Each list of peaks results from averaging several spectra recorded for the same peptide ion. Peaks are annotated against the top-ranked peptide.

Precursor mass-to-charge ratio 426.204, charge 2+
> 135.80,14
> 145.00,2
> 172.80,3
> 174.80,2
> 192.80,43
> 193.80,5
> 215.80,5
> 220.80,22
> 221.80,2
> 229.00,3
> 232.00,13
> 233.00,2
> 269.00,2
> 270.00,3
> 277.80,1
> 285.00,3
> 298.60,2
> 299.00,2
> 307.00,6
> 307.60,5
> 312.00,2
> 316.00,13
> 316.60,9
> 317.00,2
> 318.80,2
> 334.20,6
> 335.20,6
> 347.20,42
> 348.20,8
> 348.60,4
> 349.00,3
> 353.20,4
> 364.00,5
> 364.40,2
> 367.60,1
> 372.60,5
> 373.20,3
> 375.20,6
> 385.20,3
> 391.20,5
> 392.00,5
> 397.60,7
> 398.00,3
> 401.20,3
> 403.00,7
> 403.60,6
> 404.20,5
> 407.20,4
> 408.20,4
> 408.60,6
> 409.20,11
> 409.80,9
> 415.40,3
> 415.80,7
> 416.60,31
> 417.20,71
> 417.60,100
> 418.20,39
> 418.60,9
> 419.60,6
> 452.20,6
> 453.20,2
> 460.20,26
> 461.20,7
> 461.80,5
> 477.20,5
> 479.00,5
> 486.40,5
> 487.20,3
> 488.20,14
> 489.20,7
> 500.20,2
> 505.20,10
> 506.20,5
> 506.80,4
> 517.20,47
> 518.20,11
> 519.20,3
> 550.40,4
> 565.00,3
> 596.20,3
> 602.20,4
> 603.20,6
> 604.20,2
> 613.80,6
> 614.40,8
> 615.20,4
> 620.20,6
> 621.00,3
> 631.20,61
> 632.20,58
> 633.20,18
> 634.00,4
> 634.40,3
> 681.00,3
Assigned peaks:
- y2, 232.00
- y3, 347.20
- y4, 460.20
- y5, 517.20
- y6, 631.20
- y6++, 316.00
- b2, 220.80
- b3, 335.20
- b4, 392.00
- b5, 505.20
- b6, 620.20
- b5-NH3, 488.20
- b6-H2O, 602.20
- b6-NH3, 603.20
- a2, 192.80
- p-H2O++, 417.60
- Imm-Y, 135.80
- y4 isotope, 461.20
- y5 isotope, 518.20
- b6-NH3 isotope, 604.20
Proposed sequence: GYNGIDGR
P(correct): 99%
Elemental formula: C35H54N12O13 | Monoisotopic mass: 850.3933 Da | Share of listed intensity explained: 47% | Bond coverage: 5 of 7

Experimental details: The biological source of the sample is Danio rerio. Fragment ions were generated by CID. Fragments were measured at unit resolution, so match them within 0.5 m/z.